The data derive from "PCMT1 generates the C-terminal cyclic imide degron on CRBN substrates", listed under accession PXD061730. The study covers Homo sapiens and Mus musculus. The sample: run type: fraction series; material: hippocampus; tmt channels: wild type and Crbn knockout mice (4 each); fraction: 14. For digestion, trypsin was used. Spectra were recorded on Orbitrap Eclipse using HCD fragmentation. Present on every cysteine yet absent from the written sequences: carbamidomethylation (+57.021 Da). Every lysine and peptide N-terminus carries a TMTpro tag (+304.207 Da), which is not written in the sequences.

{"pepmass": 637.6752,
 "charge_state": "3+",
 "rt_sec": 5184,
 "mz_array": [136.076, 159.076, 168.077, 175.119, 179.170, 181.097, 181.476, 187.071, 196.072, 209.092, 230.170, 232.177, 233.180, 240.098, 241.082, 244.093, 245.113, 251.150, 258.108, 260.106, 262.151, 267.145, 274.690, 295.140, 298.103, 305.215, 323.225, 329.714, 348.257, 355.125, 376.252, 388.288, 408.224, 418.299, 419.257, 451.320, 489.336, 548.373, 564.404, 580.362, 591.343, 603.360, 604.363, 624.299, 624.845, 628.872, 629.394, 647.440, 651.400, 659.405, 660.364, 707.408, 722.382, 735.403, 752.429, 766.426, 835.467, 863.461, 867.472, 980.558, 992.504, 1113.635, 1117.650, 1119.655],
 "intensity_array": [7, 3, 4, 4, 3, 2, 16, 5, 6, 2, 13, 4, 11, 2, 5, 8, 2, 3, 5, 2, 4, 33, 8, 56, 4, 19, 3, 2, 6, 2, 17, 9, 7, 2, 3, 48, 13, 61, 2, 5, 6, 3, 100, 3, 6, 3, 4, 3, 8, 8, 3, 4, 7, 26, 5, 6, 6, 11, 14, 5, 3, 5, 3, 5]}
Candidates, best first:
* ALDMQEGADQPK (prob. 99%)
PTMs: only the fixed ones | Calculated mass: 1910.0065 Da | Bond coverage: 8 of 11 | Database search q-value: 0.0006 | Protein: 6-phosphofructo-2-kinase/fructose-2,6-bisphosphatase 2 (Pfkfb2, P70265) | Taxon: Mus musculus | Order not shown by the fragments: G7-Q10
Interpreted peaks: 159.076 is internal EG-CO; 187.071 is internal EG; 240.098 is internal QE-H2O; 244.093 is internal DQ; 258.108 is internal QE; 260.106 is internal MQ; 274.690 is y2++; 305.215 is tag ion; 348.257 is a1; 376.252 is b1; 451.320 is y1; 489.336 is b2; 548.373 is y2; 604.363 is b3; 659.405 is y3-NH3; 707.408 is a4; 735.403 is b4; 835.467 is a5; 863.461 is b5; 992.504 is b6